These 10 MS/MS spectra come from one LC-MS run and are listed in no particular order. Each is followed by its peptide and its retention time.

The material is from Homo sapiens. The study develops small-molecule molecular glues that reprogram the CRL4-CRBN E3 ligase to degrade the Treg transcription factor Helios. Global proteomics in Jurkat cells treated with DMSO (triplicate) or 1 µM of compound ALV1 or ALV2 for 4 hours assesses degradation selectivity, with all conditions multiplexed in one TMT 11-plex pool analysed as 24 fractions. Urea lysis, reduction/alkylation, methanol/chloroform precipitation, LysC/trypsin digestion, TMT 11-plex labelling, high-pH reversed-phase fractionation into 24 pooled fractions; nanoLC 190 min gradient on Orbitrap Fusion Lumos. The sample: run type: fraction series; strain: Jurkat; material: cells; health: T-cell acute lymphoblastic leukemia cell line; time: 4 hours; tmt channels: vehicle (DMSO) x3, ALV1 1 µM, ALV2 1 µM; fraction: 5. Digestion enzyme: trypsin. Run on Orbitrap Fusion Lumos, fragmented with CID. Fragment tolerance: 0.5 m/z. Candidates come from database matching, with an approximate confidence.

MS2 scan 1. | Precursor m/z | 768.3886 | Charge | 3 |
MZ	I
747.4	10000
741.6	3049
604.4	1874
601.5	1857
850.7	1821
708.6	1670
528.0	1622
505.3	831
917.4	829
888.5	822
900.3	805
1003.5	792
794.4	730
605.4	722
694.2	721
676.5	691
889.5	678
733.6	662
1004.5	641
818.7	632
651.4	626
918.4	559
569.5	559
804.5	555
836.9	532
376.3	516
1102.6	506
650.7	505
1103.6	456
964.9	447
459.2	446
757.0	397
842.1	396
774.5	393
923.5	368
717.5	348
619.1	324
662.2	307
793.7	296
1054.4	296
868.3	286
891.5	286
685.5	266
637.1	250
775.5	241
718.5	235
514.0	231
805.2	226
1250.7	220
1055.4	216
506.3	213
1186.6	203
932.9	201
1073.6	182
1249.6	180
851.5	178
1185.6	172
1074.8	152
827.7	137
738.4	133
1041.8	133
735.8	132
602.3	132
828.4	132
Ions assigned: {"376.3": "y1", "505.3": "y2", "604.4": "y3", "717.5": "y4", "774.5": "y5", "888.5": "y6", "1003.5": "y7", "1102.6": "y8", "1249.6": "y9", "459.2": "b2", "804.5": "b5", "917.4": "b6", "1054.4": "b7", "528.0": "b7^2", "601.5": "b8^2", "650.7": "b9^2", "708.6": "b10^2", "850.7": "b13^2", "741.6": "y11-18^2", "900.3": "b14^2 or b6-17", "506.3": "y2 M+1", "605.4": "y3 M+1", "775.5": "y5 M+1", "918.4": "b6 M+1", "1004.5": "y7 M+1", "1055.4": "b7 M+1"}
ID: [+229.1629]-NDANC[+57.0215]IHM[+15.9949]VDNGIVEK[+229.1629], near certain, 99%
Recorded at 45.5 min

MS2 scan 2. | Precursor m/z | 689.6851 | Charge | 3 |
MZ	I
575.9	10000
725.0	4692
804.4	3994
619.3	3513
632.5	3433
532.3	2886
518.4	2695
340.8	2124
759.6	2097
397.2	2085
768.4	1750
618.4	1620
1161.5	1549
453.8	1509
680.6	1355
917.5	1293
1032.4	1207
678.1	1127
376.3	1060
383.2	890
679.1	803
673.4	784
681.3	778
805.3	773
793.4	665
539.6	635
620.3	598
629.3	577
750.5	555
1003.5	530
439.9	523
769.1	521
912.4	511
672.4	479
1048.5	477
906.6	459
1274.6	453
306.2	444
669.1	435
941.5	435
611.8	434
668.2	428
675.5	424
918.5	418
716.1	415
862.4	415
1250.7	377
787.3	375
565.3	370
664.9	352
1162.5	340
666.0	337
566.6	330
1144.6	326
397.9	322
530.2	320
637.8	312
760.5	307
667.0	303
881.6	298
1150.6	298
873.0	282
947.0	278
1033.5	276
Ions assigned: {"306.2": "y2", "532.3": "y4", "619.3": "y5", "804.4": "y7", "917.5": "y8", "1032.4": "y9", "1161.5": "y10", "1274.6": "y11", "637.8": "y11^2", "565.3": "b3", "340.8": "b4^2", "793.4": "b5", "397.2": "b5^2", "906.6": "b6", "453.8": "b6^2", "518.4": "b7^2", "1150.6": "b8", "575.9": "b8^2", "632.5": "b9^2", "725.0": "b11^2", "768.4": "b12^2", "881.6": "b14^2", "947.0": "b15^2", "672.4": "y6-18", "787.3": "y7-17", "680.6": "b10-18^2", "759.6": "b12-18^2", "620.3": "y5 M+1", "805.3": "y7 M+1", "918.5": "y8 M+1", "1033.5": "y9 M+1", "1162.5": "y10 M+1"}
ID: [+229.1629]-TPHDILEDINASPEMR, near certain, 99%
Recorded at 102.6 min

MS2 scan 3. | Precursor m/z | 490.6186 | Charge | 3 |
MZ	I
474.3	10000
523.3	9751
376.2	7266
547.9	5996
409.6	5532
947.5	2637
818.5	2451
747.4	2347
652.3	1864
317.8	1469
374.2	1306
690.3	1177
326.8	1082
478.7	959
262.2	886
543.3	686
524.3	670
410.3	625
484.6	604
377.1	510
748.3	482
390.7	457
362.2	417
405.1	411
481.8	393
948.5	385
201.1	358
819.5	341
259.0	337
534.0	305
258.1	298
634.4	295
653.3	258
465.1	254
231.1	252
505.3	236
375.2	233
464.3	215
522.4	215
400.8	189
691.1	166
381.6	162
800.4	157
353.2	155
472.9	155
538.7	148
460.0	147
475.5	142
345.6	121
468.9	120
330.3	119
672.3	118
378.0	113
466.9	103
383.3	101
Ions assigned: {"376.2": "y1", "523.3": "y2", "262.2": "y2^2", "652.3": "y3", "326.8": "y3^2", "362.2": "y4^2", "390.7": "y5^2", "464.3": "y6^2", "543.3": "b3", "690.3": "b4", "747.4": "b5", "374.2": "b5^2", "818.5": "b6", "409.6": "b6^2", "947.5": "b7", "474.3": "b7^2", "547.9": "b8^2", "505.3": "y2-18", "634.4": "y3-18", "484.6": "p-18^3", "377.1": "y1 M+1", "524.3": "y2 M+1", "653.3": "y3 M+1", "691.1": "b4 M+1", "748.3": "b5 M+1", "819.5": "b6 M+1", "948.5": "b7 M+1"}
ID: [+229.1629]-LAEFGAEFK[+229.1629], near certain, 99%
Recorded at 138.1 min

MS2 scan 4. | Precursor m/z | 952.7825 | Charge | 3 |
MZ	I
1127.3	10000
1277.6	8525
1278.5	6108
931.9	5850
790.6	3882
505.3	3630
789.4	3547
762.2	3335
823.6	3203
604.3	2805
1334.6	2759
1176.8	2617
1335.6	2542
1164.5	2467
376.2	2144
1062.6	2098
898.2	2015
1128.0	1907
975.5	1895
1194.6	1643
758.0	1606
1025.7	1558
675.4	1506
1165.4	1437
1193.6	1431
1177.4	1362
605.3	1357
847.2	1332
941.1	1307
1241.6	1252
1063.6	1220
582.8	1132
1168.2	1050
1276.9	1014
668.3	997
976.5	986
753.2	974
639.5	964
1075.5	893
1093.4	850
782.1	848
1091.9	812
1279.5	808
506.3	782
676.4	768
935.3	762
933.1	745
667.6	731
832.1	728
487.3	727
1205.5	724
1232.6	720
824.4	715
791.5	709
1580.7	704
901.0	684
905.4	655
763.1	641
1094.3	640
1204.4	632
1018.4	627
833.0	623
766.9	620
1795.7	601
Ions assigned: {"376.2": "y1", "505.3": "y2", "604.3": "y3", "675.4": "y4", "789.4": "y5", "975.5": "y6", "1062.6": "y7", "1193.6": "y8", "790.6": "y12^2", "847.2": "y13^2", "1093.4": "b7", "1164.5": "b8", "582.8": "b8^2", "1277.6": "b9", "639.5": "b9^2", "1334.6": "b10", "668.3": "b10^2", "766.9": "b12^2", "898.2": "b14^2", "1091.9": "b17^2", "1127.3": "b18^2", "1075.5": "b7-18", "758.0": "b12-18^2", "823.6": "b13-18^2", "762.2": "y11^2 or b4", "1176.8": "y19^2 or b19^2", "506.3": "y2 M+1", "676.4": "y4 M+1", "976.5": "y6 M+1", "1063.6": "y7 M+1", "1094.3": "b7 M+1", "1165.4": "b8 M+1", "1278.5": "b9 M+1", "1335.6": "b10 M+1"}
ID: [+229.1629]-DC[+57.0215]QESDEALGPTMMSWNAVEK[+229.1629], near certain, 99%
Recorded at 154.1 min

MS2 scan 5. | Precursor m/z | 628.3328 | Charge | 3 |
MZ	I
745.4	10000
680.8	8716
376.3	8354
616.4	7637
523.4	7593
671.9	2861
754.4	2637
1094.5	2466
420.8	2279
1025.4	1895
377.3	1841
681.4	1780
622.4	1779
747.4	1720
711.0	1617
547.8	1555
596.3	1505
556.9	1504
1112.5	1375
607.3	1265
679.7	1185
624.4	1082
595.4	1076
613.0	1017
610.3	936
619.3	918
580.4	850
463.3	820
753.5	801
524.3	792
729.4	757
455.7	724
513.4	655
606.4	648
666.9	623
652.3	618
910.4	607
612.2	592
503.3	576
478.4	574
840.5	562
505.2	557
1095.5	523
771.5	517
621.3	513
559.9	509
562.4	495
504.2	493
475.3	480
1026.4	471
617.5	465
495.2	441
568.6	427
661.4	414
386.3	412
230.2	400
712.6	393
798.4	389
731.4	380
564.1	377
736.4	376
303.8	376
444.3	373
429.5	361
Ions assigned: {"376.3": "y1", "523.4": "y2", "624.4": "y3", "771.5": "y4", "386.3": "y4^2", "444.3": "b2", "747.4": "b5", "910.4": "b6", "455.7": "b6^2", "1025.4": "b7", "1112.5": "b8", "556.9": "b8^2", "680.8": "b10^2", "606.4": "y3-18", "607.3": "y3-17", "753.5": "y4-18", "840.5": "y5-18", "729.4": "b5-18", "1094.5": "b8-18", "547.8": "b8-18^2", "621.3": "b9-18^2", "671.9": "b10-18^2", "745.4": "b11-18^2", "503.3": "a3", "754.4": "b11^2 or y4-17", "622.4": "p-18^3", "377.3": "y1 M+1", "524.3": "y2 M+1", "1026.4": "b7 M+1", "1095.5": "b8-18 M+1"}
ID: [+229.1629]-ITSTDYDSFTFK[+229.1629], near certain, 99%
Recorded at 140.0 min

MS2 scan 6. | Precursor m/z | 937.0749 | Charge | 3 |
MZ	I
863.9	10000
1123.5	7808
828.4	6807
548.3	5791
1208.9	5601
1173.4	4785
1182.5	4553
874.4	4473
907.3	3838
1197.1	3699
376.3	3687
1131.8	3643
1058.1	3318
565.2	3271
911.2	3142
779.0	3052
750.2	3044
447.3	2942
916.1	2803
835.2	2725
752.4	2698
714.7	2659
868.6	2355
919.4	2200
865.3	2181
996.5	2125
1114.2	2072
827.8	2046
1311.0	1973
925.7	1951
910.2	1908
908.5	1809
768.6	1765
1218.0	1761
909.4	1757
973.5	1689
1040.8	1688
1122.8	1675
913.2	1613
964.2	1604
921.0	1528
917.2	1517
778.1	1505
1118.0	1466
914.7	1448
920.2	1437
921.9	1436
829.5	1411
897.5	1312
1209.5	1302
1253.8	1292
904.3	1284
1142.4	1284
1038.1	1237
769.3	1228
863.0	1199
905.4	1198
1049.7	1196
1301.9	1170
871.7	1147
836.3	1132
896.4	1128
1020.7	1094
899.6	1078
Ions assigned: {"376.3": "y1", "447.3": "y2", "548.3": "y3", "752.4": "y5", "996.5": "y7", "835.2": "y12^2", "1123.5": "y17^2", "1253.8": "y19^2", "874.4": "y20^3", "565.2": "b4", "865.3": "b7", "907.3": "b14^2", "1058.1": "b17^2", "1131.8": "b18^2", "1182.5": "b19^2", "1218.0": "b20^2"}
ID: [+42.0106]-M[+15.9949]NNFGNEEFDC[+57.0215]HFLDEGFTAK[+229.1629], near certain, 99%
Recorded at 170.6 min

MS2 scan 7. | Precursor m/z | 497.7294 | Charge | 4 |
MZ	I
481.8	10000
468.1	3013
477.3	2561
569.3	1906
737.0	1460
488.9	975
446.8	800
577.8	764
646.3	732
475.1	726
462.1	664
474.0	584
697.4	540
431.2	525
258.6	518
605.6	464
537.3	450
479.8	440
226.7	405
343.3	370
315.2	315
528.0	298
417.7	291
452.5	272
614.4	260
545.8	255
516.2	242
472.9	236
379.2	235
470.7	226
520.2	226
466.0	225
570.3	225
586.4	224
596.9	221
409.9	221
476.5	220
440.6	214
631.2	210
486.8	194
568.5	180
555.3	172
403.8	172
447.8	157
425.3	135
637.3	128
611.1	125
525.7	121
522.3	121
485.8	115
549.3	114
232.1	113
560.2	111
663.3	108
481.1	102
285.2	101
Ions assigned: {"379.2": "y3", "516.2": "y4", "631.2": "y5", "520.2": "y8^2", "577.8": "y9^2", "646.3": "y10^2", "343.3": "b1", "569.3": "b3", "697.4": "b4", "737.0": "b10^2", "468.1": "y11-18^3", "315.2": "a1", "570.3": "b3 M+1"}
ID: [+229.1629]-LPEQHDC[+57.0215]TFDHM[+15.9949]GR, near certain, 99%
Recorded at 19.8 min

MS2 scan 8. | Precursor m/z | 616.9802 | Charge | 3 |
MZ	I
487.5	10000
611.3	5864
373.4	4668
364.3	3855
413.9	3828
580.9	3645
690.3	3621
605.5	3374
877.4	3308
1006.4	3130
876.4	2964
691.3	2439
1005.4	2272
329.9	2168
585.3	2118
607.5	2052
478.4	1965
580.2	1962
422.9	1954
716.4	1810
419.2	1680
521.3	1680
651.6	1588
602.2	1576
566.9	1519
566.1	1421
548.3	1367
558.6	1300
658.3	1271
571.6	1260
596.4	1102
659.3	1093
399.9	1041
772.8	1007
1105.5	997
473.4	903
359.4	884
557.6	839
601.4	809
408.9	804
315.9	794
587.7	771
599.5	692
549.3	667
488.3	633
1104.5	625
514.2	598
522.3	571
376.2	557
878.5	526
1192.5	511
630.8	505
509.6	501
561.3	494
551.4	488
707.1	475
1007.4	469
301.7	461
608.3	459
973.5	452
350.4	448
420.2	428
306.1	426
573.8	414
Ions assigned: {"306.1": "y2", "419.2": "y3", "548.3": "y4", "690.3": "y6", "876.4": "y7", "1005.4": "y8", "1104.5": "y9", "596.4": "y10^2", "521.3": "b2", "658.3": "b3", "329.9": "b3^2", "373.4": "b4^2", "422.9": "b5^2", "973.5": "b6", "487.5": "b6^2", "580.2": "b7^2", "651.6": "b9^2", "772.8": "b11^2", "601.4": "y5-18", "478.4": "b6-18^2", "611.3": "p-18^3", "420.2": "y3 M+1", "522.3": "b2 M+1", "549.3": "y4 M+1"}
ID: [+229.1629]-YQHSVEWAAELMR, near certain, 99%
Recorded at 119.5 min

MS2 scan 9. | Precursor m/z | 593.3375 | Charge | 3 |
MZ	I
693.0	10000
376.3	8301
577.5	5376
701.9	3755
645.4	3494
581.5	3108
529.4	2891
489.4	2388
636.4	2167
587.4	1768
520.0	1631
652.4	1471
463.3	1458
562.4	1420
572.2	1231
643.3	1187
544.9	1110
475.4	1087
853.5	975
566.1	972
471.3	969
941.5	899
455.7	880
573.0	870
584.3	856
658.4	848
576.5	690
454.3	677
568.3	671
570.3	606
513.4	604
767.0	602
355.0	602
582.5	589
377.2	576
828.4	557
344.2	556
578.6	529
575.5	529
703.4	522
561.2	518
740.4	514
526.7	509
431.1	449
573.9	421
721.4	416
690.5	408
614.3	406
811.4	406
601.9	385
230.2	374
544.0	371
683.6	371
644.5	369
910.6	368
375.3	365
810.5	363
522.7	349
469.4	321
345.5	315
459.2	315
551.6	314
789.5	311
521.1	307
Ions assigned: {"376.3": "y1", "489.4": "y2", "721.4": "y4", "463.3": "y6^2", "520.0": "y7^2", "570.3": "y8^2", "344.2": "b1", "740.4": "b5", "853.5": "b6", "910.6": "b7", "455.7": "b7^2", "529.4": "b8^2", "645.4": "b10^2", "701.9": "b11^2", "471.3": "y2-18", "636.4": "b10-18^2", "693.0": "b11-18^2", "587.4": "p-18^3", "377.2": "y1 M+1"}
ID: [+229.1629]-NPPTTIGM[+15.9949]MTLK[+229.1629], near certain, 99%
Recorded at 103.4 min

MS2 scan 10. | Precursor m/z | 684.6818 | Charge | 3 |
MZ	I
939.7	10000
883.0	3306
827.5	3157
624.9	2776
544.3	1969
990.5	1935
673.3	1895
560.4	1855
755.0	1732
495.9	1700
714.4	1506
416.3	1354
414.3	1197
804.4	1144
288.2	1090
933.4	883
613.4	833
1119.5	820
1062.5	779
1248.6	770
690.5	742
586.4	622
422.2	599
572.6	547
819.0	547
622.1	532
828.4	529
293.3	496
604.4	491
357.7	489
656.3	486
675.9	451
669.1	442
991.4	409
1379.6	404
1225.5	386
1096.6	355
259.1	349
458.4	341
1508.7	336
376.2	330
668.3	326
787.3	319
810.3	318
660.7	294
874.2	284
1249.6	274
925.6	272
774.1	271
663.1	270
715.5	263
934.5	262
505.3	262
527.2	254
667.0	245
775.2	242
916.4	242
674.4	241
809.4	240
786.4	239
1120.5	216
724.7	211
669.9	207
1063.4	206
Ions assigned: {"288.2": "y2", "416.3": "y3", "544.3": "y4", "673.3": "y5", "804.4": "y6", "933.4": "y7", "1062.5": "y8", "1225.5": "y9", "613.4": "y9^2", "458.4": "b2", "586.4": "b3", "714.4": "b4", "827.5": "b5", "414.3": "b5^2", "990.5": "b6", "495.9": "b6^2", "1119.5": "b7", "560.4": "b7^2", "1248.6": "b8", "624.9": "b8^2", "1379.6": "b9", "690.5": "b9^2", "1508.7": "b10", "755.0": "b10^2", "819.0": "b11^2", "883.0": "b12^2", "939.7": "b13^2", "527.2": "y4-17", "656.3": "y5-17", "786.4": "y6-18", "916.4": "y7-17", "809.4": "b5-18", "674.4": "y5 M+1", "715.5": "b4 M+1", "828.4": "b5 M+1", "934.5": "y7 M+1", "991.4": "b6 M+1", "1063.4": "y8 M+1", "1120.5": "b7 M+1", "1249.6": "b8 M+1"}
ID: [+229.1629]-EVQQLYEEMEQQIR, near certain, 99%
Recorded at 173.5 min